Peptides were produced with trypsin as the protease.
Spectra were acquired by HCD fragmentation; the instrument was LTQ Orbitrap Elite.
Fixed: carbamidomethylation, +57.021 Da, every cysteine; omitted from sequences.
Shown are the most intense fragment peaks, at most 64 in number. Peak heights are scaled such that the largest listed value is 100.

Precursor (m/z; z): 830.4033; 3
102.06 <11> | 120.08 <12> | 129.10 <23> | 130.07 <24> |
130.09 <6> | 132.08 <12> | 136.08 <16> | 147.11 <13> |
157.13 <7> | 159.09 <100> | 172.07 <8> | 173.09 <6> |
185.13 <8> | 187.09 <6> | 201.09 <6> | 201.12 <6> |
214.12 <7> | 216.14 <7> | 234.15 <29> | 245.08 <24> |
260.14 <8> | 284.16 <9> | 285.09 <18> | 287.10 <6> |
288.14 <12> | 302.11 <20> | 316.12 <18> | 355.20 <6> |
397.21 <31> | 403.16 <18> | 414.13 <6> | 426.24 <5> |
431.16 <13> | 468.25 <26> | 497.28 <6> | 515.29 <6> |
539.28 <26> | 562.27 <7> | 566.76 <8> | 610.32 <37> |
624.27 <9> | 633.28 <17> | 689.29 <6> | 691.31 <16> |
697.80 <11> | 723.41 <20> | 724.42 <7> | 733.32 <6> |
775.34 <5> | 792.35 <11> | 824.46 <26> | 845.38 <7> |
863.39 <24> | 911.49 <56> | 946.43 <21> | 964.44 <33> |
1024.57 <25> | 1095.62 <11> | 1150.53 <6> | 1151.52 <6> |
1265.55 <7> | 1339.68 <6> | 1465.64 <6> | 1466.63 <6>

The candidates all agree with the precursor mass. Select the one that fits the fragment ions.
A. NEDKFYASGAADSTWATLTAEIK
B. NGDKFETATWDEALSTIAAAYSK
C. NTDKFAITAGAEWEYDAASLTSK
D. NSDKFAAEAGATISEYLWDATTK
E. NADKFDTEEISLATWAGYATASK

(B)
For the b and y ions, the match counts are 1 for A, 25 for B, 2 for C, 2 for D and 4 for E.

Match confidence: 99%
Identified fragments:
immonium W 159.09
y9 911.49
y6 610.32
b9 964.44
y3 397.21
y2 234.15
y4 468.25
y8 824.46
y5 539.28
y10 1024.57
int. DE 245.08
b8 863.39
y1-H2O 129.10
b9-H2O 946.43
y7 723.41
int. WD 302.11
int. DEA 316.12
int. TWD 403.16
b11^2 633.28
b6 691.31
immonium Y 136.08
y1 147.11
int. WDE 431.16
immonium F 120.08
int. TW 288.14
immonium E 102.06
y11 1095.62
b12^2 697.80
b7 792.35
b11-H2O^2 624.27
int. TW-CO 260.14
b10-H2O^2 566.76
b2 172.07
int. AL 185.13
int. AAA 214.12
int. AL-CO 157.13
b11 1265.55
b8-H2O 845.38
y2-H2O 216.14
b5 562.27
int. EA 201.09
b13^2 733.32
b10 isotope 1151.52
int. TA 173.09
b3 287.10
b10 1150.53
int. LS 201.12
y13 1339.68
b12-NH3^2 689.29
y1-NH3 130.09
b13 isotope 1466.63
b13 1465.64
b7-NH3 775.34